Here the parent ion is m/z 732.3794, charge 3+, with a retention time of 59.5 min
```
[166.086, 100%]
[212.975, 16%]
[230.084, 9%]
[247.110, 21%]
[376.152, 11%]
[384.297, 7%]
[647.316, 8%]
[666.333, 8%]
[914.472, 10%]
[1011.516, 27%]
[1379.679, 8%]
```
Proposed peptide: VM(ox)EAAGIKPAAEPPGIWDQAK (probable, 90%)
Modifications: oxidation on M2 | Molecular formula: C98H155N25O30S | Error: +3.2 ppm | Matched intensity: 38%
Fragment assignments: 247.11 b2; 376.15 b3; 647.32 y5; 914.47 y8; 1011.52 y9; 1379.68 y13

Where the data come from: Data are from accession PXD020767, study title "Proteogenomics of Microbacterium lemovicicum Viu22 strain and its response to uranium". The sample was obtained from Microbacterium sp. LEw-1055. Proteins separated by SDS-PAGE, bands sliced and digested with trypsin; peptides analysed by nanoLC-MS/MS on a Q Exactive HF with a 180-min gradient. Sample details: strain: Viu22. Digested with trypsin. Spectra were acquired on Q Exactive HF.